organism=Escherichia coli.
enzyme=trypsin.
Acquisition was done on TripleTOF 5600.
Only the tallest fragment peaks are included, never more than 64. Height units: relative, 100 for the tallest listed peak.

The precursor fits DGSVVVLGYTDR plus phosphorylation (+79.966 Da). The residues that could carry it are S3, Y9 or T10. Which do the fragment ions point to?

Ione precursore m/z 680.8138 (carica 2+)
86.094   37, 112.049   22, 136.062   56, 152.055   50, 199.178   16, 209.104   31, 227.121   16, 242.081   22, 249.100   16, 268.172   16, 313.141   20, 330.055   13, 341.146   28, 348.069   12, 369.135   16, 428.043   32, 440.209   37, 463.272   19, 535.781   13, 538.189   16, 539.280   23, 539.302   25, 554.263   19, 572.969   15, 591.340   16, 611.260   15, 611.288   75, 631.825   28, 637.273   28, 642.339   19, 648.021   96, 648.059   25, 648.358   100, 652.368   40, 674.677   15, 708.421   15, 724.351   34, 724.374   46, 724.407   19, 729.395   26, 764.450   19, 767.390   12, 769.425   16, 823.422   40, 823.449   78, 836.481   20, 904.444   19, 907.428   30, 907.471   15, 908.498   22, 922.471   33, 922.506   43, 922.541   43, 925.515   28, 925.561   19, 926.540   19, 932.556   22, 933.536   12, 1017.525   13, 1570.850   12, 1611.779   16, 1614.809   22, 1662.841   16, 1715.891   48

S3 is the modified position, so the peptide reads DGS(+79.97)VVVLGYTDR. Judged by y5 at 611.288, y6 at 724.374 and y8 at 922.506, the fit is to S3 and not to Y9. ion(s): y5 at 611.288, y6 at 724.374 and y8 at 922.506 | fits: S3 | does not fit: T10.

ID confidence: almost certain
Peak identities: 86.09 = L/I immonium, 242.08 = b3-H3PO4, 341.15 = b4-H3PO4, 440.21 = b5-H3PO4, 538.19 = b5, 539.28 = b6-H3PO4, 554.26 = y4, 611.29 = y5, 631.83 = p-H3PO4++, 637.27 = b6, 652.37 = b7-H3PO4, 724.37 = y6, 823.42 = y7, 922.51 = y8